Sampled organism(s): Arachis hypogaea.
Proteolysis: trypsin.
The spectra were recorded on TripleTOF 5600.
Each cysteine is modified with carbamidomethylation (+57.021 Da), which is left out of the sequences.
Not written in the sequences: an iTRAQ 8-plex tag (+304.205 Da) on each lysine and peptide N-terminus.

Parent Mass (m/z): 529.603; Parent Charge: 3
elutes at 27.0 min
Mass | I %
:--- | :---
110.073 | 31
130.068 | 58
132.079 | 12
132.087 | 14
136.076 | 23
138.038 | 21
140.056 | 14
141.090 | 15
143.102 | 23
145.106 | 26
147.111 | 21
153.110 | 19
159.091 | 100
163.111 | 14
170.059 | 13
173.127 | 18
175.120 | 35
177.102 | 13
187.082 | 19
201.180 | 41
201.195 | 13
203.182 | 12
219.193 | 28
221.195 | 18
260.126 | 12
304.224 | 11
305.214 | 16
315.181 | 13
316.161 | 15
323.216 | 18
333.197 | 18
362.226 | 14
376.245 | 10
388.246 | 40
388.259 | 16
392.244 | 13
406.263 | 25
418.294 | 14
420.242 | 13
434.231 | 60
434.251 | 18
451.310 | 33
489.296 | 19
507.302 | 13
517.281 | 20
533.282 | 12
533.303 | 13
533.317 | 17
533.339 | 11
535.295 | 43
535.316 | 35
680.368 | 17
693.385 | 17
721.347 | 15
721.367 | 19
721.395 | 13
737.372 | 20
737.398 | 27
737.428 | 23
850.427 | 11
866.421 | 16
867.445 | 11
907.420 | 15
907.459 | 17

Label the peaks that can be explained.
- 175.120: y1 +R
- 434.231: y4 +TGT
- 533.303: y5 +V
- 680.368: y6 +F
- 737.398: y7 +G
- 866.421: y8 +E
- 406.263: b1 +T
- 535.295: b2 +E
- 721.395: b3 +W
- 850.427: b4 +E
- 907.459: b5 +G
- 315.181: y3-H2O
- 316.161: y3-NH3
- 507.302: a2
- 693.385: a3
- 260.126: TGT internal
- 159.091: Imm-W
- 305.214: cleaved tag

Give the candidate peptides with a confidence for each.
TEWEGFVTGTR 99%

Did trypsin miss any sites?
Zero.

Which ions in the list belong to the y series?
y1, y4, y5, y6, y7 and y8.